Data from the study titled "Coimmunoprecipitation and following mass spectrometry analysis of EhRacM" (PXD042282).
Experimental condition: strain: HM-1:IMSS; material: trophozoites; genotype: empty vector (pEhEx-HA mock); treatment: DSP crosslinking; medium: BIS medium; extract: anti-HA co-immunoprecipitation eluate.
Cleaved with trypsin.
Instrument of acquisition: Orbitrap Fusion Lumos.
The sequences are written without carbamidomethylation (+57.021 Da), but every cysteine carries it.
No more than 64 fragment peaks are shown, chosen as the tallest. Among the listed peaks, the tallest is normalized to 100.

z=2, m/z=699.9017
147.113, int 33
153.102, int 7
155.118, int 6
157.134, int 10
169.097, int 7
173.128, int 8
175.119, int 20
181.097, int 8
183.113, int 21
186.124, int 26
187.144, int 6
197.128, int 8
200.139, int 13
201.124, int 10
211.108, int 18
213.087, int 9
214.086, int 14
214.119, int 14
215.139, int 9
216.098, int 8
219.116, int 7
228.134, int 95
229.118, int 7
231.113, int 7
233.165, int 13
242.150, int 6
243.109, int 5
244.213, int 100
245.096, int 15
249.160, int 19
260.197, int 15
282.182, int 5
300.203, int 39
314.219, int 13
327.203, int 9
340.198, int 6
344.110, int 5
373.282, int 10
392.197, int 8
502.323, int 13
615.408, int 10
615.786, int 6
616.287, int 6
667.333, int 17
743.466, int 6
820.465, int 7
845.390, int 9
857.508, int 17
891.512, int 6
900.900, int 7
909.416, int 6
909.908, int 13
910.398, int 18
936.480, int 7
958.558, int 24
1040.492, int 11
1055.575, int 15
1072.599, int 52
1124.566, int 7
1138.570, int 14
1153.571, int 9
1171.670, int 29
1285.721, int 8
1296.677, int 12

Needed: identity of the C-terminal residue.
Lysine, i.e. K.

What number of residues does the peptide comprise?
A total of 12 residues.

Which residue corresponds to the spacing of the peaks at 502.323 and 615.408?
Subtraction gives 113.085, which matches the residue mass of leucine or isoleucine (L/I) (113.084).

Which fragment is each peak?
147.113 y1+ | 260.197 y2+ | 373.282 y3+ | 502.323 y4+ | 615.408 y5+ | 743.466 y6+ | 857.508 y7+ | 958.558 y8+ | 1072.599 y9+ | 1171.670 y10+ | 1285.721 y11+ | 228.134 b2+ | 327.203 b3+ | 1055.575 y9-NH3+ | 211.108 b2-NH3+ | 200.139 a2+

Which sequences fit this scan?
INVNTNQLEILK
Assignment confidence: 0.99
Alternative assignments: none